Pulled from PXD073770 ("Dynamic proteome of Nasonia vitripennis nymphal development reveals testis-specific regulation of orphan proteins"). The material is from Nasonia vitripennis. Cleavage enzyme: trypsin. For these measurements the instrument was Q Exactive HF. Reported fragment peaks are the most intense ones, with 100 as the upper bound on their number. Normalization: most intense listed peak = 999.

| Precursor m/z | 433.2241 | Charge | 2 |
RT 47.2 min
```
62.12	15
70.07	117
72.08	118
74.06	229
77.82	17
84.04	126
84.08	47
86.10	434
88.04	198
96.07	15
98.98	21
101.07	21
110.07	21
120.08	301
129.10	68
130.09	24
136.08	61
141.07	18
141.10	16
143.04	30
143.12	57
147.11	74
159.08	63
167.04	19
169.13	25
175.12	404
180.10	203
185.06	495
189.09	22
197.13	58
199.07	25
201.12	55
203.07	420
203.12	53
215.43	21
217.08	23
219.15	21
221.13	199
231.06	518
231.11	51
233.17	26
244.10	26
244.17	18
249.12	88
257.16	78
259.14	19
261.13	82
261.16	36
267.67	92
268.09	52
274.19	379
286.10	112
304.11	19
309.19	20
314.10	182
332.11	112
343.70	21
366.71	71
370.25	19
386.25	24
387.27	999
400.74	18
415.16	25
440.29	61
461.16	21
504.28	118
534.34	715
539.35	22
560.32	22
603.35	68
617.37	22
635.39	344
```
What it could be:
1. DDTFIVR 99%
Molecular formula: C38H60N10O13 | Explained intensity: 71% | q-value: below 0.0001 | Protein match: vesicle-fusing ATPase (A0A7M7G6V3) | Residues the ladder does not order: none
Ions assigned: 387.27 y3, 534.34 y4, 231.06 b2, 86.10 imm(L/I), 203.07 a2, 175.12 y1, 274.19 y2, 635.39 y5, 120.08 imm(F), 74.06 imm(T), 221.13 int TF-CO, 88.04 a1, 314.10 b3-H2O, 72.08 imm(V), 332.11 b3, 267.67 y4++, 249.12 int TF, 257.16 y2-NH3, 366.71 y6-H2O++, 231.11 int TF-H2O, 199.07 int DT-H2O, 217.08 int DT, 189.09 int DT-CO, 461.16 b4-H2O, 309.19 y5-H2O++, 304.11 a3, 370.25 y3-NH3